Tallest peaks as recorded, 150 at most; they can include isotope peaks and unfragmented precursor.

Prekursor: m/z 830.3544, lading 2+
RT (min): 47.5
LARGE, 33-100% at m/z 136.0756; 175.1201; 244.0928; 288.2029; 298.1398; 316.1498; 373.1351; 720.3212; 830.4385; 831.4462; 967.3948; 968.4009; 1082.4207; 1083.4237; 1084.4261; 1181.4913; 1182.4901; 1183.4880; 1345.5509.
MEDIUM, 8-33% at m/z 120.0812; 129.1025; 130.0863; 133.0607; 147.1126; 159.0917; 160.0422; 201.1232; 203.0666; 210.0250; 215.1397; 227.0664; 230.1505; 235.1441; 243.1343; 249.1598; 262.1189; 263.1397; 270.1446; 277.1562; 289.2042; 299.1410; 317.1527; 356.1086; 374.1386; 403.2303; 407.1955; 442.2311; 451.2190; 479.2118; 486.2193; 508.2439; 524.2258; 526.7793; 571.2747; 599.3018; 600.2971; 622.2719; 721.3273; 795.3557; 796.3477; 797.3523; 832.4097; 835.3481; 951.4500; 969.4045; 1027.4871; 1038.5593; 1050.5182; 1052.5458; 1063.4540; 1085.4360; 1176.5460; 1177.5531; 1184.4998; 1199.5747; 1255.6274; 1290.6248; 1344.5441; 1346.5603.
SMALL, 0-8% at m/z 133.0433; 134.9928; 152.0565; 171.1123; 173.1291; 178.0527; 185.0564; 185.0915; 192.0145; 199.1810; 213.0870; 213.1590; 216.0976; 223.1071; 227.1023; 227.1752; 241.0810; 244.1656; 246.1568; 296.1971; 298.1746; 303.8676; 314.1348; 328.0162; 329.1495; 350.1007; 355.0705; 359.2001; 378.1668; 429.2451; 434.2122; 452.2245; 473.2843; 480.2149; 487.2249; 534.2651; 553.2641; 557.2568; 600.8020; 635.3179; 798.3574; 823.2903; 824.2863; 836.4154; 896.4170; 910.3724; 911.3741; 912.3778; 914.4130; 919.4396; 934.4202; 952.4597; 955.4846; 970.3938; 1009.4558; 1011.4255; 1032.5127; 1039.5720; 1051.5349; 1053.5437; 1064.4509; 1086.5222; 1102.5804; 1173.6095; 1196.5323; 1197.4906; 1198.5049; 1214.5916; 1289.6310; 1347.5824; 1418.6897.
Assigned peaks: 133.0433 = imm(C(cam)), 136.0756 = imm(Y), 173.1291 = int. SL-CO, 175.1201 = y1+, 185.0564 = b2-H2O+, 201.1232 = int. SL, 203.0666 = b2+, 235.1441 = int. YV-CO, 249.1598 = int. LY-CO, 263.1397 = int. YV, 277.1562 = int. LY, 288.2029 = y2+, 289.2042 = y2+ iso1, 298.1398 = b3-H2O+, 299.1410 = b3-H2O+ iso1, 316.1498 = b3+, 317.1527 = b3+ iso1, 378.1668 = int. YVD, 403.2303 = y3+, 451.2190 = a4+, 452.2245 = a4+ iso1, 479.2118 = b4+, 480.2149 = b4+ iso1, 534.2651 = y4+, 635.3179 = y5+, 720.3212 = y12-H2O++, 795.3557 = y6+, 910.3724 = y7+, 911.3741 = y7+ iso1, 912.3778 = y7+ iso2, 967.3948 = y8+, 968.4009 = y8+ iso1, 969.4045 = y8+ iso2, 1082.4207 = y9+, 1083.4237 = y9+ iso1, 1084.4261 = y9+ iso2, 1085.4360 = y9+ iso3, 1181.4913 = y10+, 1182.4901 = y10+ iso1, 1183.4880 = y10+ iso2, 1184.4998 = y10+ iso3, 1344.5441 = y11+
Candidate sequences:
- DSLYVDGDC(+57.02)TMDIR [0.99]
Modified residues: carbamidomethylation on C9; Formula: C67H106N18O27S2; Precursor error: +1.6 ppm; Backbone bonds with an ion: 12 of 13; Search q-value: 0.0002; Protein: Profilin-2 (PFN2, P35080); Protein's organism: Homo sapiens; Neutral mass: 1658.694 Da; Order not shown by the fragments: D1-S2

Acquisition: Sample origin: Homo sapiens. Discovery proteomics comparing the extracellular matrix of keloid dermis with normal scar and normal skin dermis, to describe qualitative matrix differences in pathological scarring. Each tissue was sequentially extracted, and the salt-soluble (NaCl) and integral guanidine-soluble (GuHCl) fractions were analysed separately. The enzyme used for digestion was trypsin. Measurements were performed with Q Exactive as the instrument.